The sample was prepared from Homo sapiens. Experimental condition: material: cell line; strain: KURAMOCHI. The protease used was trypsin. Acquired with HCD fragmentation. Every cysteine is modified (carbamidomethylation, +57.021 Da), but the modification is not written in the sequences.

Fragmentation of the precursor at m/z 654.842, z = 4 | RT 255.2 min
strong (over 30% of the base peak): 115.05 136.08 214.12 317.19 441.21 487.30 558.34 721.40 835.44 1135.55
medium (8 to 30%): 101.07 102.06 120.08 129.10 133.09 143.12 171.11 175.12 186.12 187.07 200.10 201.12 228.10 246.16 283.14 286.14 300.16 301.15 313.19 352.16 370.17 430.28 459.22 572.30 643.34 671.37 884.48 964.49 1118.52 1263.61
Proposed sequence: (+43.01)-AVSSAIAQLLGEVAQGNENYAGIAAR
Match confidence: confident, 99%
Alternative assignments: none in contention
Molecular formula: C111H182N34O39 | Monoisotopic mass: 2615.3303 Da | Protein: Talin-1 (TLN1, Q9Y490) | Neutral mass: 2615.339 Da | Residues the ladder does not order: S4-A5, Q8-L9, L10-A14, G16-N17
Peak annotations: y1 = 175.12, y2 = 246.16, y3 = 317.19, y4 = 430.28, y5 = 487.30, y6 = 558.34, y7 = 721.40, y8 = 835.44, y9 = 964.49, y11 = 1135.55, y12 = 1263.61, b1 = 115.05, b2 = 214.12, b3 = 301.15, b5 = 459.22, b6 = 572.30, b7 = 643.34, b9 = 884.48, y11-NH3 = 1118.52, b3-H2O = 283.14, b4-H2O = 370.17, b5-H2O = 441.21, a2 = 186.12, internal LG-CO = 143.12, internal LG = 171.11, internal GE = 187.07, internal AQ = 200.10, internal GEV = 286.14, internal LGE = 300.16, internal IAQ = 313.19, imm(Q) = 101.07, imm(E) = 102.06, imm(Y) = 136.08